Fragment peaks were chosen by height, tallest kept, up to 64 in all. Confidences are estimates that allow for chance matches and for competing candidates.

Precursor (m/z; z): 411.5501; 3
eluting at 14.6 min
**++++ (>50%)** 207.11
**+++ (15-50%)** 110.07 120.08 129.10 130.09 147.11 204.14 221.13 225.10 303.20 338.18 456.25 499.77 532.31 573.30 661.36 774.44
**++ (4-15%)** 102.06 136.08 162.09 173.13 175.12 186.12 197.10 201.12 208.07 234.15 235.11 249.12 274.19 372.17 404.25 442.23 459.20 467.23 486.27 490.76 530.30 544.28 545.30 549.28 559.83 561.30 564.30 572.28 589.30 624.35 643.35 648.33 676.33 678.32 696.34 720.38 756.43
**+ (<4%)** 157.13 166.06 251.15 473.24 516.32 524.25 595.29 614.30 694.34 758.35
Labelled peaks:
147.11,y1
204.14,y2
303.20,y3
404.25,y4
532.31,y6
661.36,y7
774.44,y8
456.25,y9^2
499.77,y10^2
573.30,y11^2
235.11,b2
459.20,b4
572.28,b5
758.35,b7
129.10,y1-H2O
130.09,y1-NH3
186.12,y2-H2O
643.35,y7-H2O
756.43,y8-H2O
490.76,y10-H2O^2
564.30,y11-H2O^2
207.11,a2
173.13,int. TV-CO
197.10,int. SH-CO
201.12,int. TV
225.10,int. SH
251.15,int. HL
338.18,int. SHL
372.17,int. FSH
467.23,int. SHLE
102.06,imm(E)
110.07,imm(H)
120.08,imm(F)
Sequence: SFSHLEGATVGK (0.99)
Modified residues: none; Formula: C54H85N15O18; Calculated monoisotopic mass: 1231.6197 Da; Mass error: +7.1 ppm; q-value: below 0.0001; Protein match: Bifunctional protein GlmU (glmU, Q728D5); Position in protein: 314-325; Neutral mass: 1231.628 Da; Order not shown by the fragments: none

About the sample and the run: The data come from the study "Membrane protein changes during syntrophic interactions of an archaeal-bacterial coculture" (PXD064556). Species in the dataset: Nitratidesulfovibrio vulgaris str. Hildenborough and Methanococcus maripaludis S2. Conditions of this sample: material: whole cells; medium: CCMA medium, anaerobic, 37 °C; time: stationary phase. The protease here was trypsin. Instrument: Orbitrap Exploris 480; fragmentation: HCD.